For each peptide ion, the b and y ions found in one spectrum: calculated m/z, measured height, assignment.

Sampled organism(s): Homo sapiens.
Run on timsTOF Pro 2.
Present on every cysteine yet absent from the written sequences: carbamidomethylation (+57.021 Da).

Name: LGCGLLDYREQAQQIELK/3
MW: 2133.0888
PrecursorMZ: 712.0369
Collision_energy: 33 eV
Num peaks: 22
331.143 441 b3
388.165 258 b4
389.239 366 y3
501.249 358 b5
502.324 275 y4
524.766 575 b9(2+)
614.333 433 b6
621.844 387 y10(2+)
630.382 275 y5
688.835 104 b12(2+)
703.375 999 y11(2+)
729.360 383 b7
758.441 316 y6
760.889 616 y12(2+)
816.894 516 b14(2+)
817.431 325 y13(2+)
873.436 262 b15(2+)
873.973 258 y14(2+)
902.484 807 y15(2+)
937.957 333 b16(2+)
982.499 379 y16(2+)
1011.010 445 y17(2+)

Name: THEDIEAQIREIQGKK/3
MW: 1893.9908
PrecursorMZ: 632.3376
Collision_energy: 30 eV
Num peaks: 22
239.114 522 b2
368.156 607 b3
398.677 653 b7(2+)
460.288 403 y4
483.183 210 b4
573.372 397 y5
585.851 630 y10(2+)
596.267 437 b5
597.299 517 b10(2+)
650.373 835 y11(2+)
661.820 647 b11(2+)
706.915 676 y12(2+)
718.362 619 b12(2+)
725.310 290 b6
764.428 818 y13(2+)
782.392 573 b13(2+)
810.902 721 b14(2+)
828.949 999 y14(2+)
874.950 704 b15(2+)
897.479 732 y15(2+)
924.406 193 b8
1299.738 522 y11

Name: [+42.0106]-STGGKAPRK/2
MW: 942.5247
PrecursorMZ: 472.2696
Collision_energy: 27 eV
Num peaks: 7
303.214 264 y2
400.267 999 y3
471.304 676 y4
473.235 171 b5
544.273 208 b6
713.442 237 y7
797.426 188 b8

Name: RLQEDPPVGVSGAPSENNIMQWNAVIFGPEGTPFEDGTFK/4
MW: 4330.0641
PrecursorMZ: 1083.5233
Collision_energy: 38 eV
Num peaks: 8
642.321 531 b5
662.806 913 y12(2+)
691.317 382 y13(2+)
764.851 617 y14(2+)
940.441 273 y8
1381.627 273 y13
1475.729 999 b27(2+)
1528.695 187 y14

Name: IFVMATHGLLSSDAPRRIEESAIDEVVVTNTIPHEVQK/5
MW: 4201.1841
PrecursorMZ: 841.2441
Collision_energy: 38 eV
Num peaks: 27
360.228 417 b3
369.201 69 y6(2+)
425.743 444 y7(2+)
476.267 448 y8(2+)
491.269 208 b4
503.282 370 y4
533.288 436 y9(2+)
542.305 293 b10(2+)
583.812 633 y10(2+)
633.346 343 y11(2+)
640.341 96 y5
686.850 289 b13(2+)
732.414 393 y13(2+)
737.394 999 y6
770.895 351 b15(2+)
800.412 366 b7
850.478 413 y7
857.434 312 b8
910.991 571 y16(2+)
951.526 251 y8
1065.569 409 y9
1112.581 690 b20(2+)
1166.616 320 y10
1170.634 301 b11
1265.685 177 y11
1364.753 104 y12
1372.693 112 b13

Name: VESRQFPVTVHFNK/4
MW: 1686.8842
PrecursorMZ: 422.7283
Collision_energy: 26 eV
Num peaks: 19
229.118 570 b2
322.679 727 y5(2+)
373.203 614 y6(2+)
408.224 608 y3
422.737 679 y7(2+)
471.264 825 y8(2+)
472.251 391 b4
472.253 706 b8(2+)
545.283 505 y4
572.311 494 b10(2+)
600.310 147 b5
644.352 527 y5
745.399 999 y6
844.431 244 b7
844.468 326 y7
941.520 261 y8
943.500 310 b8
1044.547 212 b9
1143.616 434 b10

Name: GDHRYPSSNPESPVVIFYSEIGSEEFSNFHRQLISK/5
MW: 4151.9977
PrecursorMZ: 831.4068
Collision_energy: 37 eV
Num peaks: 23
556.249 625 b10(2+)
620.771 295 b11(2+)
664.287 758 b12(2+)
712.813 576 b13(2+)
753.397 443 y12(2+)
762.347 526 b14(2+)
811.882 610 b15(2+)
813.364 502 b7
817.918 497 y13(2+)
861.434 546 y14(2+)
868.424 537 b16(2+)
889.945 443 y15(2+)
941.958 674 b17(2+)
946.487 999 y16(2+)
1011.008 979 y17(2+)
1014.439 138 b9
1023.489 330 b18(2+)
1028.600 217 y8
1054.524 846 y18(2+)
1131.527 295 b20(2+)
1136.056 354 y19(2+)
1209.590 600 y20(2+)
1315.666 453 y22(2+)

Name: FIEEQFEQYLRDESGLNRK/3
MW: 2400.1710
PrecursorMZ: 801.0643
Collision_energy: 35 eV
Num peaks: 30
261.160 101 b2
390.202 112 b3
402.222 117 y7(2+)
417.257 168 y3
519.245 205 b4
530.341 90 y4
537.786 172 y9(2+)
587.362 47 y5
594.328 162 y10(2+)
647.304 76 b5
674.394 88 y6
675.860 117 y11(2+)
739.889 31 y12(2+)
742.364 109 b11(2+)
794.372 166 b6
799.878 111 b12(2+)
803.437 75 y7
804.410 117 y13(2+)
877.945 507 y14(2+)
907.915 113 b14(2+)
918.464 94 y8
923.415 92 b7
941.974 130 y15(2+)
1006.495 246 y16(2+)
1051.473 66 b8
1071.016 999 y17(2+)
1074.565 117 y9
1127.559 113 y18(2+)
1128.040 130 b18(2+)
1598.749 11 b12

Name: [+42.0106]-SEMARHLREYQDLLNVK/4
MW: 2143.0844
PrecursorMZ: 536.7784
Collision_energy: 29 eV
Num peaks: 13
246.181 999 y2
351.213 754 y6(2+)
360.224 615 y3
473.308 602 y4
586.392 880 y5
617.271 490 b5
658.314 615 b10(2+)
701.419 642 y6
779.857 596 b12(2+)
867.414 807 b7
943.507 377 y15(2+)
949.963 370 b15(2+)
992.541 60 y8

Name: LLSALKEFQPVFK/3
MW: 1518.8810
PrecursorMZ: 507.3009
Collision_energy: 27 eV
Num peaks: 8
294.181 999 y2
490.302 866 y4
511.787 593 y8(2+)
568.329 741 y9(2+)
647.364 937 y11(2+)
703.906 476 y12(2+)
755.466 414 b7
894.472 827 y7

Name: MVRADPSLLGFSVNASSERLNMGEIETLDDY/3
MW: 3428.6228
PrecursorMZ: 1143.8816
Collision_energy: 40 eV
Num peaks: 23
525.219 613 y4
573.281 433 b5
626.267 733 y5
755.309 753 y6
784.867 306 y13(2+)
823.422 420 b16(2+)
868.393 739 y7
983.534 400 b9
1009.510 753 b19(2+)
1054.458 500 y9
1066.052 793 b20(2+)
1078.494 813 y19(2+)
1123.073 699 b21(2+)
1187.624 386 b11
1188.594 440 b22(2+)
1224.055 559 y22(2+)
1280.597 999 y23(2+)
1281.626 446 b24(2+)
1299.541 346 y11
1338.168 460 b25(2+)
1412.625 539 y12
1453.213 453 b27(2+)
1567.268 639 b29(2+)

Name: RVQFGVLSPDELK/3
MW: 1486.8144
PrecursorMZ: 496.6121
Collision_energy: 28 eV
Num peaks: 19
256.177 219 b2
260.197 516 y2
294.666 244 b5(2+)
301.163 520 y5(2+)
344.200 426 b6(2+)
384.235 451 b3
389.239 353 y3
504.266 333 y4
531.304 227 b4
588.325 999 b5
601.319 763 y5
666.364 292 y12(2+)
687.394 971 b6
688.351 991 y6
800.478 503 b7
801.435 861 y7
887.510 235 b8
900.504 463 y8
957.525 394 y9